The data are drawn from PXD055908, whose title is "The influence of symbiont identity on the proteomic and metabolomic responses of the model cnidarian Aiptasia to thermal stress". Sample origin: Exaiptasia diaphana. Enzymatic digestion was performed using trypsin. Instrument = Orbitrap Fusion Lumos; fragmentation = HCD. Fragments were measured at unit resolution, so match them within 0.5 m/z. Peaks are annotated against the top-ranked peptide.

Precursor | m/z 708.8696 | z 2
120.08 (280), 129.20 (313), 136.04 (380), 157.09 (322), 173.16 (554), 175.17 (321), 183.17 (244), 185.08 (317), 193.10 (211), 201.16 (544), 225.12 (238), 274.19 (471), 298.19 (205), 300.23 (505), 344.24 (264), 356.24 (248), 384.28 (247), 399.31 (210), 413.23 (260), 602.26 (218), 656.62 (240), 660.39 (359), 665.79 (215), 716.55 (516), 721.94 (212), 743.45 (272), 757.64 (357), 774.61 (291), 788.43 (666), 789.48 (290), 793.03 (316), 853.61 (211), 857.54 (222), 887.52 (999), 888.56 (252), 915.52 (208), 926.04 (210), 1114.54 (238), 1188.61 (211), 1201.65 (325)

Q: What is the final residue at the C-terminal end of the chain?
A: The residue is arginine (R).

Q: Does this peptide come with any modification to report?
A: No modifications to list.

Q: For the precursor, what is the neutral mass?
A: Take the m/z, subtract 1.00728, multiply what remains by 2, and you get 1415.725 Da.

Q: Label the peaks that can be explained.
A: 175.17 = y1, 274.19 = y2, 660.39 = y6, 788.43 = y7, 887.52 = y8, 1188.61 = y11, 344.24 = b3, 157.09 = y1-H2O, 413.23 = b4-H2O, 201.16 = a2, 789.48 = y7 isotope, 888.56 = y8 isotope

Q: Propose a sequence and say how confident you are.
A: {"IDDSVVQAISDVR": "99%"}

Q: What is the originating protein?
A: Coactosin-like protein (A0A913XYB4), residues 186 to 198.

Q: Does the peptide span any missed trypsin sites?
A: The peptide contains none.

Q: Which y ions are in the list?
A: y1, y2, y6, y7, y8 and y11.

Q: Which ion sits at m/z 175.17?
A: m/z 175.17 corresponds to y1, i.e. the last residue (R), charge 1+.